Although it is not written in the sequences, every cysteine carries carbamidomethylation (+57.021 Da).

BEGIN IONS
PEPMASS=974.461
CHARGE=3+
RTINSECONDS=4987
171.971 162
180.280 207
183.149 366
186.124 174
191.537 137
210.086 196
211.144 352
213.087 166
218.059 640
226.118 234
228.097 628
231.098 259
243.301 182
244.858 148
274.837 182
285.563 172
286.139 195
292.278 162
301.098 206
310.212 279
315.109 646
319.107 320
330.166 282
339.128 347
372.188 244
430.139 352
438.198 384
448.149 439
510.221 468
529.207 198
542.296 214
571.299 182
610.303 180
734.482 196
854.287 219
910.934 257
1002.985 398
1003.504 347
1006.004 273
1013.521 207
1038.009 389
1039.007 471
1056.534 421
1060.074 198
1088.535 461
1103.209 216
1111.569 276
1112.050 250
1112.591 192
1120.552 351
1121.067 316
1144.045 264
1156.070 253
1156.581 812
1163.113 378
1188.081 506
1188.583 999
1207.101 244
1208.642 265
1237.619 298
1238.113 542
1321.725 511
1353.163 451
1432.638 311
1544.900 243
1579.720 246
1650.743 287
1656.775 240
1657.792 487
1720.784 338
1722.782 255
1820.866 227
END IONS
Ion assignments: 510.221 y4, 1720.784 y14, 1038.009 y18^2+, 1088.535 y19^2+, 1188.081 y21^2+, 1237.619 y22^2+, 218.059 b2, 319.107 b3, 448.149 b4, 1006.004 y18-CH4SO^2+, 1056.534 y19-CH4SO^2+, 1144.045 y20-NH3^2+, 301.098 b3-H2O, 430.139 b4-H2O, 529.207 b5-H2O, 330.166 int(TEV), 372.188 int(AQTA), 1188.583 y21^2+ M+1, 1238.113 y22^2+ M+1
Matches:
  GCTEVAQTAALVAAFFICRDMVSM(ox)EK - highly likely
Modifications: oxidation on M24
Elemental formula: C124H201N33O40S4
Share of listed intensity explained: 33%
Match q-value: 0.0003
Taxon: Drosophila melanogaster
Precursor neutral mass: 2920.361 Da
Order taken from the database: G1-C2, A6-Q7, A9-V12, A13-V22, S23-K26

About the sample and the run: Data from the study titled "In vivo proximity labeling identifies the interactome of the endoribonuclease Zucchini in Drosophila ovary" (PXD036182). Taxon: Drosophila melanogaster. Experimental condition: material: ovary; extract: streptavidin-enriched biotinylated peptides. Enzymatic digestion was performed using trypsin. The instrument in this experiment was Orbitrap Eclipse; ions were fragmented by HCD.